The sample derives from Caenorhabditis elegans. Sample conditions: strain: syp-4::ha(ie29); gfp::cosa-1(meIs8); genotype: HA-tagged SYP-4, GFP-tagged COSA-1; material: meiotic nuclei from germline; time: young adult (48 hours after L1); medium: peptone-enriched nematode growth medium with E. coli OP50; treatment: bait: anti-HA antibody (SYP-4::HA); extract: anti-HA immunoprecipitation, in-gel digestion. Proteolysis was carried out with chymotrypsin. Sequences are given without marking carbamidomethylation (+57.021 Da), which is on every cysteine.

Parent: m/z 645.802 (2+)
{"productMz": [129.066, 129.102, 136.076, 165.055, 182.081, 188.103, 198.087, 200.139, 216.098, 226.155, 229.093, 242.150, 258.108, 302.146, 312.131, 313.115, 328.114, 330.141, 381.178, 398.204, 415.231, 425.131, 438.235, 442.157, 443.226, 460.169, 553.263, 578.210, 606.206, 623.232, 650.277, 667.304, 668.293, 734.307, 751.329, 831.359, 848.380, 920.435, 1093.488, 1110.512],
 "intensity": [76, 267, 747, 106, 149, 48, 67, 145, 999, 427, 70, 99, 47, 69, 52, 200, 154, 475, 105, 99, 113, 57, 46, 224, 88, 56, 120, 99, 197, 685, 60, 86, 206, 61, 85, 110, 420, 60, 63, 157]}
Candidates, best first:
1. TNNLPKPDDNY (prob. 0.99)
Explained intensity: 77%
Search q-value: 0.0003
Taxon: Caenorhabditis elegans
Neutral mass: 1289.589 Da
Stretches of unproven order: T1-N2, P7-N10
Identified fragments: 136.076 immonium Y, 182.081 y1, 188.103 a2, 198.087 b2-H2O, 216.098 b2, 226.155 PK internal, 229.093 NN internal, 302.146 a3, 312.131 b3-H2O, 313.115 b3-NH3, 328.114 PDD internal, 330.141 b3, 415.231 a4, 438.235 PKPD internal, 442.157 PDDN internal, 443.226 b4, 553.263 PKPDD internal, 606.206 y5-NH3, 623.232 y5, 667.304 PKPDDN internal, 734.307 y6-NH3, 751.329 y6, 831.359 y7-NH3, 848.380 y7